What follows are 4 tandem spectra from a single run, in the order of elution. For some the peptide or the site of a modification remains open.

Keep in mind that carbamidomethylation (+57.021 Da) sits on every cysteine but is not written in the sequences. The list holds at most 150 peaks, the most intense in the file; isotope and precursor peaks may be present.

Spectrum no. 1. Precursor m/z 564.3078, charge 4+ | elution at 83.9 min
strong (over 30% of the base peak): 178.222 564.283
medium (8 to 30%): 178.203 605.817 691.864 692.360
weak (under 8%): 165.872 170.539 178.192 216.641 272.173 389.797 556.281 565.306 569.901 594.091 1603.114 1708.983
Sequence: WIAFQILTAVDQAHK[GG]SGVR [0.60]
Peak identities:
| m/z | ion |
|---|---|
| 272.173 | a2 |
| 556.281 | y9^2+ |
| 605.817 | y10^2+ |
| 691.864 | y12^2+ |
| 692.360 | y12^2+ M+1 |

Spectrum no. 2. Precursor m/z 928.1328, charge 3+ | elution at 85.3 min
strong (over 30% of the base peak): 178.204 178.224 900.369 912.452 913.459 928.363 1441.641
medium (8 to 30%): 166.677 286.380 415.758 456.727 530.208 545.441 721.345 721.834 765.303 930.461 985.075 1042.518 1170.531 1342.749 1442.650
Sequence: SVLGCWK[GG]GLLLPSSEEPGPAQEASR [0.60]
Peak identities:
| m/z | ion |
|---|---|
| 456.727 | y9^2+ |
| 530.208 | int(PSSEE) |
| 912.452 | y9 |
| 913.459 | y9 M+1 |
| 1170.531 | y11 |
| 1441.641 | y14 |
| 1442.650 | y14 M+1 |

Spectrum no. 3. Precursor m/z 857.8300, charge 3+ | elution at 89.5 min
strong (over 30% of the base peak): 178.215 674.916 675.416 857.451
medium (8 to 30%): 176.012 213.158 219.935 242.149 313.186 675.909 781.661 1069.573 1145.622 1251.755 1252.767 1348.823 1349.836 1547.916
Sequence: LQALQEAGLTPTPPPSLK[GG]ELLIK [0.50] / LQALQEAGLTPTPPPSLKELLIK[GG] [0.10]
Too few site-determining ions to place the modification firmly.
Peak identities for the leading candidate:
| m/z | ion |
|---|---|
| 242.149 | b2 |
| 313.186 | b3 |
| 674.916 | y11^2+ |
| 675.416 | y11^2+ M+1 |
| 1251.755 | y10 |
| 1252.767 | y10 M+1 |
| 1348.823 | y11 |
| 1349.836 | y11 M+1 |

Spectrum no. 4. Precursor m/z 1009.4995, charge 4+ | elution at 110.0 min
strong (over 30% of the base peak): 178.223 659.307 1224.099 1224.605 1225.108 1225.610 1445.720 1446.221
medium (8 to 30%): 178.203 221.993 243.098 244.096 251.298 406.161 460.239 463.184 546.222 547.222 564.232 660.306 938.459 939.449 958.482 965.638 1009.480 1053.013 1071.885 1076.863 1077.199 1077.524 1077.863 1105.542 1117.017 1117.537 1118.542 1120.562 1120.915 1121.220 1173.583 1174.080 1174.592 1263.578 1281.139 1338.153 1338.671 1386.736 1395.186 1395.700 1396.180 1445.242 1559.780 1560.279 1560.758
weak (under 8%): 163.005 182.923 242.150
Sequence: [Acetyl]-AEYGTLLQDLTNNITLEDLEQLK[GG]SACKEDIPSEK [0.80] / [Acetyl]-AEYGTLLQDLTNNITLEDLEQLKSACK[GG]EDIPSEK [0.10]
Too few site-determining ions to place the modification firmly.
Peak identities for the leading candidate:
| m/z | ion |
|---|---|
| 243.098 | b2 |
| 406.161 | b3 |
| 460.239 | y4 |
| 463.184 | b4 |
| 546.222 | b5-H2O |
| 547.222 | b5-H2O M+1 |
| 564.232 | b5 |
| 659.307 | b6-H2O |
| 660.306 | b6-H2O M+1 |
| 938.459 | y15^2+ |
| 1117.017 | y18^2+ |
| 1173.583 | y19^2+ |
| 1174.080 | y19^2+ M+1 |
| 1174.592 | y19^2+ M+2 |
| 1224.099 | y20^2+ |
| 1224.605 | y20^2+ M+1 |
| 1225.108 | y20^2+ M+2 |
| 1225.610 | y20^2+ M+3 |
| 1263.578 | y11 |

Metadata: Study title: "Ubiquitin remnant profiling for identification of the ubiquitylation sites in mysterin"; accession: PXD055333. Organism(s): Homo sapiens. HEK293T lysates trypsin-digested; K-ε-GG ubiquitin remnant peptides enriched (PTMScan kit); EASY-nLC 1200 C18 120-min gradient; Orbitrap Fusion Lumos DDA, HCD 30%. Recorded for this sample: strain: HEK293T; material: cells; genotype: mysterin wild type overexpression; extract: K-ε-GG ubiquitin remnant peptide enrichment. The enzyme used for digestion was trypsin. MS/MS on Orbitrap Fusion Lumos, fragmentation by HCD.